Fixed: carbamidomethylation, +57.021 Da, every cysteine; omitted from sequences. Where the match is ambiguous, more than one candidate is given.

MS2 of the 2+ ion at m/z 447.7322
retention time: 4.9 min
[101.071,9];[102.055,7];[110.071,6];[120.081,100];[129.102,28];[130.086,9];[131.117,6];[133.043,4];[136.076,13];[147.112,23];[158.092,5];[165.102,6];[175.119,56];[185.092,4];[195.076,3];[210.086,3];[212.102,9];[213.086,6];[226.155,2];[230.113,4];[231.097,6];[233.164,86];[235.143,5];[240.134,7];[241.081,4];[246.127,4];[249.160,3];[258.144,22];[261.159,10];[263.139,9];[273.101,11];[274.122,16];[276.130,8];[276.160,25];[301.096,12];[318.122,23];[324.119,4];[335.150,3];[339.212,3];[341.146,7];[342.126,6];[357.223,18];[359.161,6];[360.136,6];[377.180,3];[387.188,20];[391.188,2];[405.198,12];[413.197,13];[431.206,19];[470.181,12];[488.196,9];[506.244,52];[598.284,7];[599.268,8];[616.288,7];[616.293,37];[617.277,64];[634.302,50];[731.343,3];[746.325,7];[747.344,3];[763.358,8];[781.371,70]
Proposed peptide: LFQTEEK (tentative) or IFQTEEK (tentative)
Measured neutral mass: 893.450 Da
Peak assignments under the best match:
147.11 → y1
405.20 → y3
506.24 → y4
634.30 → y5
781.37 → y6
391.19 → y6^2
261.16 → b2
129.10 → y1-18
130.09 → y1-17
258.14 → y2-18
387.19 → y3-18
616.29 → y5-18
617.28 → y5-17
763.36 → y6-18
233.16 → a2
212.10 → internal-QT-18
213.09 → internal-TE-18
230.11 → internal-QT
231.10 → internal-TE
342.13 → internal-TEE-18
360.14 → internal-TEE
377.18 → internal-FQT
488.20 → internal-QTEE
101.07 → imm(Q)
102.06 → imm(E)
120.08 → imm(F)

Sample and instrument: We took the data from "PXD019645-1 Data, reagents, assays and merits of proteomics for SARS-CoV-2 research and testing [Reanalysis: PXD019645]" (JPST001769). The peptides result from digestion with trypsin. For these measurements the instrument was Orbitrap Fusion Lumos.